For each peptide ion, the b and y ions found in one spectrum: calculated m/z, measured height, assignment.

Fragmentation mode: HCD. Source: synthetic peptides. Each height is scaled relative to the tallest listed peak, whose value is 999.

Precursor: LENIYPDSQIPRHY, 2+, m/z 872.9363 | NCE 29
182.081	4	y1
243.134	168	b2
319.140	29	y2
357.177	671	b3
450.738	7	y7^2
470.261	209	b4
508.251	4	y8^2
556.778	105	y9^2
572.294	300	y4
633.324	64	b5
638.309	112	y10^2
685.378	47	y5
694.852	9	y11^2
730.377	2	b6
751.873	30	y12^2
782.399	6	b13^2
813.437	24	y6
816.394	10	y13^2
900.469	205	y7
1015.496	47	y8
1060.495	9	b9
1112.548	999	y9
1173.579	8	b10
1275.612	309	y10
1388.696	33	y11
1426.733	5	b12
1502.739	22	y12
1631.781	2	y13

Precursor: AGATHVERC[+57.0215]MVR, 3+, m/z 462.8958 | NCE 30
129.066	195	b2
175.119	239	y1
200.103	82	b3
274.187	13	y2
361.183	81	y5^2
425.705	186	y6^2
438.210	28	b5
475.239	577	y7^2
543.768	806	y8^2
565.258	24	y4
594.292	749	y9^2
629.811	576	y10^2
658.322	999	y11^2

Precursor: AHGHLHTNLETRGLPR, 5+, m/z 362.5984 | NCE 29
136.589	24	y2^2
175.119	195	y1
202.095	6	b4^2
209.103	217	b2
266.125	31	b3
272.172	283	y2
290.144	22	b8^3
299.693	30	y5^2
327.167	133	b6^2
350.217	999	y6^2
377.691	58	b7^2
385.256	50	y3
403.184	62	b4
414.738	654	y7^2
431.906	15	y11^3
434.712	210	b8^2
442.277	181	y4
471.280	196	y8^2
491.254	34	b9^2
516.268	97	b5
528.301	106	y9^2
534.294	37	y14^3
578.825	94	y10^2
647.355	21	y11^2
653.327	16	b6
754.374	11	b7

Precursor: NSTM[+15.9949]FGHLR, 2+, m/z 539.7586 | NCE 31
175.119	303	y1
202.082	324	b2
288.203	223	y2
303.130	69	b3
315.180	19	y5^2
388.697	241	y6^2
425.262	211	y3
439.221	614	y7^2
450.165	29	b4
482.283	675	y4
482.737	526	y8^2
629.352	999	y5
776.387	558	y6
877.435	491	y7
964.467	87	y8

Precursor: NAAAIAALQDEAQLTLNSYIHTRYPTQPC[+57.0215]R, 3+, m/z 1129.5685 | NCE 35
175.119	265	y1
186.087	494	b2
257.124	877	b3
328.162	999	b4
432.202	72	y3
441.246	203	b5
512.283	165	b6
583.320	114	b7
658.320	129	y10^2
758.361	124	y6
796.394	74	y12^2
921.425	76	y7
953.473	101	y15^2
1003.997	153	y16^2
1060.539	198	y17^2
1124.568	101	y18^2
1160.087	175	y19^2
1224.608	174	y20^2
1282.122	110	y21^2
1315.632	81	y10
1346.151	216	y22^2
1402.693	168	y23^2
1438.211	154	y24^2
1473.730	214	y25^2

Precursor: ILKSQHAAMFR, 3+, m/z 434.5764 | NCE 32
175.119	257	y1
227.175	104	b2
322.187	91	y2
354.214	38	b6^2
366.684	426	y6^2
389.732	9	b7^2
430.713	33	y7^2
442.302	6	b4
453.228	169	y3
474.229	432	y8^2
524.265	607	y4
538.277	954	y9^2
570.361	9	b5
594.819	386	y10^2
595.302	999	y5
707.420	12	b6
732.361	480	y6
860.420	146	y7
947.452	427	y8
1075.547	11	y9

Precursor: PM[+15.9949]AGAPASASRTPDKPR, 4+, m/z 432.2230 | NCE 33
175.119	99	y1
245.095	72	b2
272.172	59	y2
316.133	69	b3
372.204	55	y10^3
373.154	93	b4
400.267	287	y3
428.234	115	y12^3
444.191	752	b5
478.767	169	y8^2
514.286	302	y9^2
515.294	40	y4
557.802	999	y10^2
593.320	435	y11^2
641.847	69	y12^2

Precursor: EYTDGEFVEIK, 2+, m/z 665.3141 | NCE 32
147.113	430	y1
260.197	568	y2
293.113	245	b2
389.239	462	y3
488.308	297	y4
635.376	692	y5
764.419	180	y6
821.440	999	y7
936.467	793	y8
1037.515	988	y9

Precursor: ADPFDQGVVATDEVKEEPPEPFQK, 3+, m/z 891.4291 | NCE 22
147.113	69	y1
187.071	281	b2
284.124	197	b3
421.724	247	y7^2
431.193	212	b4
519.293	226	y4
546.219	212	b5
614.814	90	y10^2
664.348	69	y11^2
674.278	399	b6
728.870	65	y12^2
731.299	93	b7
745.388	85	y6
786.383	525	y13^2
786.881	69	b15^2
836.907	202	y14^2
842.441	856	y7
872.425	462	y15^2
915.923	225	b17^2
921.960	736	y16^2
929.436	143	b9
971.483	271	y8
971.494	271	y17^2
1000.005	999	y18^2
1064.034	388	y19^2
1100.526	92	y9
1121.547	750	y20^2
1195.082	244	y21^2
1228.621	50	y10
1243.608	510	y22^2

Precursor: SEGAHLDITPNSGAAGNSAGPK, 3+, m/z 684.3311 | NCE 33
147.113	414	y1
217.082	140	b2
244.166	499	y2
301.187	286	y3
372.224	203	y4
459.256	201	y5
511.251	165	b10^2
564.276	314	y13^2
573.299	171	y6
630.321	894	y7
701.358	999	y8
772.395	492	y9
823.394	212	b8
829.416	531	y10
916.448	430	y11
924.442	993	b9
1030.491	203	y12

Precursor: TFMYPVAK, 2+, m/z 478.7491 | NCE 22
147.113	12	y1
218.150	16	y2
249.123	390	b2
317.218	2	y3
354.691	18	y6^2
380.164	40	b3
414.271	120	y4
428.225	87	y7^2
543.227	8	b4
577.334	204	y5
708.375	999	y6
739.348	4	b6
810.385	4	b7
855.443	55	y7

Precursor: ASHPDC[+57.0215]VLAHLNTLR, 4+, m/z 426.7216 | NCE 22
175.119	23	y1
254.611	23	b5^2
296.135	68	b3
313.191	68	y8^3
334.626	99	b6^2
346.214	13	y9^3
377.222	407	y6^2
384.161	22	b7^2
389.251	22	y3
412.741	423	y7^2
469.283	999	y8^2
503.294	106	y4
508.215	82	b5
515.937	50	y13^3
518.817	222	y9^2
544.947	214	y14^3
598.832	44	y10^2
616.378	157	y5
668.246	358	b6
704.872	229	y12^2
753.437	45	y6
767.314	70	b7
824.474	19	y7

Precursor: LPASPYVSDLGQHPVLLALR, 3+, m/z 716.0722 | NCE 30
175.119	317	y1
211.144	196	b2
282.181	147	b3
288.203	38	y2
359.240	32	y3
369.213	295	b4
391.268	91	y7^2
459.798	80	y8^2
472.324	31	y4
585.408	68	y5
608.880	204	y11^2
683.344	62	b13^2
709.909	254	y13^2
759.444	222	y14^2
781.529	598	y7
840.975	123	y15^2
889.502	999	y16^2
918.588	116	y8
930.457	55	b9
933.018	269	y17^2
968.536	270	y18^2
1017.063	77	y19^2
1103.668	77	y10
1228.621	62	b12
1418.811	75	y13

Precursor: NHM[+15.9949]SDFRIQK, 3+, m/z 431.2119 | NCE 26
147.113	75	y1
252.109	169	b2
275.171	5	y2
301.105	9	b5^2
346.216	999	y5^2
388.255	12	y3
399.145	17	b3
403.730	9	y6^2
447.246	24	y7^2
452.690	47	b7^2
486.177	5	b4
509.232	28	b8^2
520.763	100	y8^2
544.357	5	y4
573.261	49	b9^2
589.293	33	y9^2
601.203	144	b5
691.425	19	y5
806.452	4	y6
893.484	4	y7